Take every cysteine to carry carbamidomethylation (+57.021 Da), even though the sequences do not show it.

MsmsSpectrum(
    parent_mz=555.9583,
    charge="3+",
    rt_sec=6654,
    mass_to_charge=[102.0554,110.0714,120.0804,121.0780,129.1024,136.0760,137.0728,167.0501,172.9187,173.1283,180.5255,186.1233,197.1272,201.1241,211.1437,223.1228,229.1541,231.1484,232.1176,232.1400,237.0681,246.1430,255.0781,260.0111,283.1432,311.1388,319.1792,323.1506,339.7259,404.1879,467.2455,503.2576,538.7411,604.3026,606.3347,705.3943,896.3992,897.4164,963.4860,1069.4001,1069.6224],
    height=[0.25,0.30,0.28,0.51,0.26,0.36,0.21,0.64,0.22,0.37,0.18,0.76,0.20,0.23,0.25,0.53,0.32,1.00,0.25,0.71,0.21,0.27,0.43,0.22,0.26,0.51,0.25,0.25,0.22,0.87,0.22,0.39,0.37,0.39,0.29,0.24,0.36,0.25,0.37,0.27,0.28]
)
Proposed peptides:
- LGHANLVEEVTVGN(deam)GR | 0.90
Formula: C70H116N22O25
Calculated mass: 1664.8482 Da
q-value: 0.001
Protein: T-complex protein 1 subunit delta (LOC112275283, A9T431)
Protein positions: 347-362
Protein's organism: Physcomitrium patens
Measured neutral mass: 1664.853 Da
Stretches of unproven order: L1-L6, V7-E9, G13-N14, G15-R16
Fragment annotation: 232.1400: y2, 404.1879: y4, 503.2576: y5, 604.3026: y6, 606.3347: b6, 963.4860: b9, 102.0554: immonium E, 110.0714: immonium H

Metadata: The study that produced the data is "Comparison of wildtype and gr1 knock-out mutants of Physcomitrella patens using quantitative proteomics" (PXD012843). The origin of the sample is Physcomitrium patens. Sample conditions: material: protonema; treatment: high light; time: 1 h; mixed genotypes: wild type background (plastid roGFP2 sensor line) and gr1 knockout. The digesting enzyme was trypsin. Fragmentation was carried out by HCD, with Q Exactive as the instrument.